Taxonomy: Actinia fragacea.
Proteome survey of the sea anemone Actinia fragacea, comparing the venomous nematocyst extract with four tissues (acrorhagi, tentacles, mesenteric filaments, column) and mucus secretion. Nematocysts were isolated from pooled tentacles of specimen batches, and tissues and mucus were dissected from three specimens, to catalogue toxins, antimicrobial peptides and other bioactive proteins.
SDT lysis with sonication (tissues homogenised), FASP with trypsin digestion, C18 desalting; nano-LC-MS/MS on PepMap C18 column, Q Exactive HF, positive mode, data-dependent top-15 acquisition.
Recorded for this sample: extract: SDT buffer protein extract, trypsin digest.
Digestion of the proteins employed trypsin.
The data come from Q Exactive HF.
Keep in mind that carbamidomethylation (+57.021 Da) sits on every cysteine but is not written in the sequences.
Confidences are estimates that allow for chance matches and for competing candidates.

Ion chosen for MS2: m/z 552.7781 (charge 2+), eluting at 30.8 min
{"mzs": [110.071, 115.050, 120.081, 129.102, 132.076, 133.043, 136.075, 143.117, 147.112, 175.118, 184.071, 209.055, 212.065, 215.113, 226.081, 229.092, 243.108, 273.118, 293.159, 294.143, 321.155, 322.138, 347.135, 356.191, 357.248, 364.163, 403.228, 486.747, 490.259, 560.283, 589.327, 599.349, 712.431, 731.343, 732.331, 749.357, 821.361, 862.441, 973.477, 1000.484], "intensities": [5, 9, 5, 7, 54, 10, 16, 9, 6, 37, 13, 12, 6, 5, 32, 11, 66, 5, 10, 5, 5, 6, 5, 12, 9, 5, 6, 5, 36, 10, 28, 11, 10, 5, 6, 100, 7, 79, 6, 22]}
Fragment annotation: 175.118 y1 +R, 403.228 y3 +LD, 490.259 y4 +S, 589.327 y5 +V, 749.357 y6 +C, 862.441 y7 +I, 243.108 b2 +NQ, 356.191 b3 +I, 273.118 y2-NH3, 731.343 y6-H2O, 732.331 y6-NH3, 973.477 y8-NH3, 486.747 y8-H2O^2, 226.081 b2-NH3, 215.113 a2, 347.135 internal CVS, 133.043 imm(C(cam))
Sequence: NQICVSLDR (confidence 99%)
Calculated mass: 1103.5393 Da
Precursor mass error: +2.1 ppm
Share of listed intensity explained: 64%
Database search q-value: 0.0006
Source protein: Uncharacterized protein LOC116294664 isoform X1 (LOC116294664, A0A6P8HZX9)
Neutral mass: 1103.542 Da
Order taken from the database: N1-Q2, L7-D8